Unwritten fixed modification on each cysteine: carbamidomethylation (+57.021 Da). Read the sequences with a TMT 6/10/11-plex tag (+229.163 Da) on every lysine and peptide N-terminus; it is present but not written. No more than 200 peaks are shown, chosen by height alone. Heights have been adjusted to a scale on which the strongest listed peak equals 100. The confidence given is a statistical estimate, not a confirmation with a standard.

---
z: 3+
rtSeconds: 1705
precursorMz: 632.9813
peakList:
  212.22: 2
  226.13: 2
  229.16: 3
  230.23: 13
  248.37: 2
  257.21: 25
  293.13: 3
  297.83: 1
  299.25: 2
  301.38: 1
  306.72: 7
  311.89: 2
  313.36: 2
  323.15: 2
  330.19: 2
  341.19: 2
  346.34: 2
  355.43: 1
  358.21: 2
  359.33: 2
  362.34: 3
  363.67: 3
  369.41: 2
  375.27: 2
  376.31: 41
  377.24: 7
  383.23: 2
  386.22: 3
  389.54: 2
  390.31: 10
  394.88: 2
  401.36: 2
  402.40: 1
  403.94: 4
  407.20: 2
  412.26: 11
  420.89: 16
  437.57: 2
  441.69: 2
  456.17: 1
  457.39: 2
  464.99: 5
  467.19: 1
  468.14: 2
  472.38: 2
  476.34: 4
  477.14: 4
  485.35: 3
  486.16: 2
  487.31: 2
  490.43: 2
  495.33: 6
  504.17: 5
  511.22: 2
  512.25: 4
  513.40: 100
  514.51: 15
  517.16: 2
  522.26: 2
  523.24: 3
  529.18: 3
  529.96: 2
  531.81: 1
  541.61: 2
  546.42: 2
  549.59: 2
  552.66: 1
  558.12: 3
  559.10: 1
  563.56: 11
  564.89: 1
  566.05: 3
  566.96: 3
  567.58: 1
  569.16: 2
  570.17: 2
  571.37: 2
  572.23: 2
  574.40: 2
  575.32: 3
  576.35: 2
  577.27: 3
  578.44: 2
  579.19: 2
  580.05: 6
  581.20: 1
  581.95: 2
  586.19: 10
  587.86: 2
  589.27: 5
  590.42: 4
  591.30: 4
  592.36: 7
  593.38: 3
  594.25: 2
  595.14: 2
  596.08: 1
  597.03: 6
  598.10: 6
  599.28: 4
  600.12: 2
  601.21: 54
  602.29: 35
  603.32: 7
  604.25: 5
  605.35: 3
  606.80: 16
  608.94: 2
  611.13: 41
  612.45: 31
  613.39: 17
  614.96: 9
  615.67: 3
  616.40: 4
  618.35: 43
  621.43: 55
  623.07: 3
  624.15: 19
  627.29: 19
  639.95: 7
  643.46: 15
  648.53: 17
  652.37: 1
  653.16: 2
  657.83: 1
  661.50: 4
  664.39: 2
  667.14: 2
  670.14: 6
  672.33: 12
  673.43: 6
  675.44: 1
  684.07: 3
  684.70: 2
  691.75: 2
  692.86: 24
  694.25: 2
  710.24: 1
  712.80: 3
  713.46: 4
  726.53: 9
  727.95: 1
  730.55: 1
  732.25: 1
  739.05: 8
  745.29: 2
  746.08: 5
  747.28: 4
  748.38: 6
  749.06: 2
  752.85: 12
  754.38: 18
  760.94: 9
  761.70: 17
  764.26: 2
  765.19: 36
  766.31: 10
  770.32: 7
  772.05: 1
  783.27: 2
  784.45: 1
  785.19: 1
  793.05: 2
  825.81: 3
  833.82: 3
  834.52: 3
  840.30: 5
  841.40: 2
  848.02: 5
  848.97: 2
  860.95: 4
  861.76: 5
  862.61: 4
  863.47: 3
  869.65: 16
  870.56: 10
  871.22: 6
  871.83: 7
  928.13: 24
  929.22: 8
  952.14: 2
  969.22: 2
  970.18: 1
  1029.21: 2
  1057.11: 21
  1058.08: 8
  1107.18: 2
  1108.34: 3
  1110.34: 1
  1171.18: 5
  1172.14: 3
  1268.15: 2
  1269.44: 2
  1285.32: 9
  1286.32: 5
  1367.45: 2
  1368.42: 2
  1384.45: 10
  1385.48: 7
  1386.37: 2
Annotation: 376.31 [y1+ +K], 513.40 [y2+ +H], 257.21 [y2++], 612.45 [y3+ +V], 726.53 [y4+ +N], 420.89 [y5++ +N], 648.53 [y8++ +YYE], 754.38 [y10++ +PD], 390.31 [b1+ +C], 765.19 [b4+ +PDY], 586.19 [b7++ +YEN], 1285.32 [b8+ +N], 643.46 [b8++], 1384.45 [b9+ +V], 692.86 [b9++], 761.70 [b10++ +H], 627.29 [precursor-H2O+++], 377.24 [y1+ 13C], 514.51 [y2+ 13C], 766.31 [b4+ 13C], 1286.32 [b8+ 13C], 1385.48 [b9+ 13C]
Candidate sequences:
1. CPDYYENNVHK, probability 99%
PTMs: only the fixed ones; Chemical formula: C78[13C]8H127N19[15N]2O25S; Theoretical neutral mass: 1895.9242 Da; Error: -1.1 ppm; Explained intensity: 34%; Backbone bonds with an ion: 8 of 10

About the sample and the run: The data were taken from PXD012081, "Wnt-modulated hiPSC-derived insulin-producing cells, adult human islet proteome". The sample was taken from Homo sapiens. The sample: run type: fraction series; material: hiPSC-derived pancreatic endocrine cells and adult pancreatic islets (mixed in TMT pool); extract: basic pH reversed-phase peptide fraction. The enzyme used for digestion was trypsin. The instrument in this experiment was Orbitrap Fusion; ions were fragmented by CID. Fragment tolerance: 0.5 m/z.